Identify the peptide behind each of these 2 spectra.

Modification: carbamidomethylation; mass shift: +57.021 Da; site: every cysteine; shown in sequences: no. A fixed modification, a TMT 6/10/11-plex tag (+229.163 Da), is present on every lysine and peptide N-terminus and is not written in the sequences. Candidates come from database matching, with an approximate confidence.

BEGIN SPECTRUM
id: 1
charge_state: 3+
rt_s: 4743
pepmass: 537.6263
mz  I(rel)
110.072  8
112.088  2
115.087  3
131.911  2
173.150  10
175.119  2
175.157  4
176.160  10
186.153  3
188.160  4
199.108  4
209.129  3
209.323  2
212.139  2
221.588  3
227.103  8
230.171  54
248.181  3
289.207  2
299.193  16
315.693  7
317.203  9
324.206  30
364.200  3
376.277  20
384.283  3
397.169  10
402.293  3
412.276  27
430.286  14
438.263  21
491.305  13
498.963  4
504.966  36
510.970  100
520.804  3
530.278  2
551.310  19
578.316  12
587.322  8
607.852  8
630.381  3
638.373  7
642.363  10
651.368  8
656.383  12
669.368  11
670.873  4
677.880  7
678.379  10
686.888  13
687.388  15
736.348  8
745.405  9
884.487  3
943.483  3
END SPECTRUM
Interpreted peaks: 376.277 y1; 491.305 y2; 324.206 y3^2; 438.263 y5^2; 551.310 y7^2; 607.852 y8^2; 397.169 b1; 736.348 b4; 630.381 y3-NH3; 315.693 y3-NH3^2; 745.405 y4-NH3; 412.276 b2-H3PO4; 638.373 b4-H3PO4; 504.966 precursor-H3PO4^3; 112.088 R-NH3 immonium; 230.171 intact tag
What it could be: {"S(+79.97)LPELDRDK": 0.99}
Chemical formula: C61[13C]8H118N15[15N]2O24P

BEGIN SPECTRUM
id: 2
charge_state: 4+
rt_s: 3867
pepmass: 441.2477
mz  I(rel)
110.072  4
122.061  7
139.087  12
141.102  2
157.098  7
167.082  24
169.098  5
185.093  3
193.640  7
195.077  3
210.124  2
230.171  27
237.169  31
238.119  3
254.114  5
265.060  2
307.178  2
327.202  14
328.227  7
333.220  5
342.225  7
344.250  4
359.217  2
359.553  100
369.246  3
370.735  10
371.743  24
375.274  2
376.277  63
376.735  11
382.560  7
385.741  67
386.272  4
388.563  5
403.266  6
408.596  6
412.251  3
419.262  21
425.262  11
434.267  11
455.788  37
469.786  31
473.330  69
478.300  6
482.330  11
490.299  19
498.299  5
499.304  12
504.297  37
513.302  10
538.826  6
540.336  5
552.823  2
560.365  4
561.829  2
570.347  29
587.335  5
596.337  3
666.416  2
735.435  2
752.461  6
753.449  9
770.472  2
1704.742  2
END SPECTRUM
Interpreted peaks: 376.277 y1; 473.330 y2; 237.169 y2^2; 560.365 y3; 386.272 b1; 193.640 b1^2; 342.225 b4^2; 770.472 b5; 385.741 b5^2; 434.267 b6^2; 469.786 b7^2; 482.330 b2-NH3; 666.416 b4-NH3; 333.220 b4-H2O^2; 752.461 b5-H2O; 753.449 b5-NH3; 376.735 b5-H2O^2; 425.262 b6-H2O^2; 504.297 b8-H3PO4^2; 552.823 b9-H3PO4^2; 596.337 b10-H3PO4^2; 141.102 int(PA-CO); 157.098 int(PS-CO); 167.082 int(PS-H2O); 169.098 int(PA); 185.093 int(PS); 265.060 int(S(+79.97)P); 230.171 intact tag
What it could be: {"RLPSSPAS(+79.97)PSPK": 0.98}
Chemical formula: C69[13C]8H131N18[15N]2O24P

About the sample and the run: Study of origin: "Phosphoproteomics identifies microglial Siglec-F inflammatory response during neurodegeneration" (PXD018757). The material is from Mus musculus. The sample: method: TMT labelled, phosphopeptide enrichment, LC-MS/MS. The peptides result from digestion with trypsin. Fragmentation used: HCD.